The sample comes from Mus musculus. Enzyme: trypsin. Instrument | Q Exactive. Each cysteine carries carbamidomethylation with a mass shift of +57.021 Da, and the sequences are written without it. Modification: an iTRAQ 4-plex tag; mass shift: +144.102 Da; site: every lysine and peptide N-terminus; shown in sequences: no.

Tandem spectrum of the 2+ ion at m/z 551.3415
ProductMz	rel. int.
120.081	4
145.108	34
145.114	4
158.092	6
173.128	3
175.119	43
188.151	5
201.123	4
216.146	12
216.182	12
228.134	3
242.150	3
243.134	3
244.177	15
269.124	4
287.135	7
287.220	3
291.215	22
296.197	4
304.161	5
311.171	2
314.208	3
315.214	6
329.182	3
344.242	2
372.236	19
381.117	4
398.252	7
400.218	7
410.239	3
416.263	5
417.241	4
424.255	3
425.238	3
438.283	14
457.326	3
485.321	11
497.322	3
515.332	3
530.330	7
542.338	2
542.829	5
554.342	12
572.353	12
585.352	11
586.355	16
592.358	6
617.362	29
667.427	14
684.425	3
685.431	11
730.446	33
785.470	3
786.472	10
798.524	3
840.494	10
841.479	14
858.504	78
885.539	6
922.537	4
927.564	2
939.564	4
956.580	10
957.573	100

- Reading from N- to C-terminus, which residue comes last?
  Arginine [R].

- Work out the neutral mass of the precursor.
  Neutral mass = 2 × (m/z − 1.00728) = 1100.668 Da.

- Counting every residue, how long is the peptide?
  Its length is 8 residues.

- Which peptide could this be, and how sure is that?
  * VQLSLLER, 99%

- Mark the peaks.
  175.119 (y1 +R), 304.161 (y2 +E), 417.241 (y3 +L), 530.330 (y4 +L), 617.362 (y5 +S), 730.446 (y6 +L), 858.504 (y7 +Q), 244.177 (b1 +V), 372.236 (b2 +Q), 485.321 (b3 +L), 572.353 (b4 +S), 685.431 (b5 +L), 798.524 (b6 +L), 927.564 (b7 +E), 158.092 (y1-NH3), 287.135 (y2-NH3), 400.218 (y3-NH3), 840.494 (y7-H2O), 841.479 (y7-NH3), 554.342 (b4-H2O), 667.427 (b5-H2O), 216.182 (a1), 344.242 (a2), 457.326 (a3), 542.338 (prec-H2O^2+), 542.829 (prec-NH3^2+), 173.128 (LS-CO internal), 201.123 (LS internal), 242.150 (QL internal), 243.134 (LE internal), 296.197 (LSL-H2O internal), 311.171 (QLS-H2O internal), 314.208 (LSL internal), 329.182 (QLS internal), 145.108 (intact tag)